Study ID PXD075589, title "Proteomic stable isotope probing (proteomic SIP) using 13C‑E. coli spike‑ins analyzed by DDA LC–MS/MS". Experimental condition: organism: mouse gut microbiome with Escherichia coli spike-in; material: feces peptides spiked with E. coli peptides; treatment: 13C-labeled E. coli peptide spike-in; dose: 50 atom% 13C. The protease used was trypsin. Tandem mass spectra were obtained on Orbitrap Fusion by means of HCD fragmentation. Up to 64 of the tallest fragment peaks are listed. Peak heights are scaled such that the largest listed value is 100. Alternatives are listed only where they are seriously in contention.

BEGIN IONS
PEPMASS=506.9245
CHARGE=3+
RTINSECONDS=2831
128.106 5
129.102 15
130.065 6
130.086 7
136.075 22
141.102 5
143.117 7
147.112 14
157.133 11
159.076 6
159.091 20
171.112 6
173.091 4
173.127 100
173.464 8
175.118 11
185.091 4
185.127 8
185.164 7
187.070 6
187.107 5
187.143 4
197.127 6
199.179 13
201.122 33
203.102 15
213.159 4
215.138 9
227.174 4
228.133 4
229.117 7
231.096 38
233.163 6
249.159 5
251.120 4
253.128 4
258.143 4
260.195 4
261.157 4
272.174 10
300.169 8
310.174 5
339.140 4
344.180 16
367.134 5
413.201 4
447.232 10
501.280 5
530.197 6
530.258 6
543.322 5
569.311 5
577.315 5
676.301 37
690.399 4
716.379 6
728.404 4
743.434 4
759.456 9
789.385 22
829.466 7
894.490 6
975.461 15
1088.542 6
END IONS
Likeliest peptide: SITEIWLGGDHYK
How sure: fair
Competing matches: SLTEIWLGGDHYK, speculative
Mass alone cannot separate the I and L versions.
Neutral mass: 1517.752 Da
Assigned peaks for the first candidate: 129.10 = y1-18, 130.09 = y1-17, 136.08 = Y immonium, 143.12 = int(LG-28), 147.11 = y1, 159.09 = W immonium, 171.11 = int(LG), 173.13 = a2, 187.14 = int(IT-28), 197.13 = int(IT-18), 201.12 = b2, 203.10 = int(TE-28), 215.14 = int(IT), 228.13 = int(LGG), 231.10 = int(TE), 272.17 = int(IW-28), 300.17 = int(IW), 310.17 = y2, 344.18 = int(ITE), 367.13 = int(GGDH), 413.20 = b4-18, 447.23 = y3, 530.26 = int(TEIW), 676.30 = y6, 789.39 = y7, 975.46 = y8, 1088.54 = y9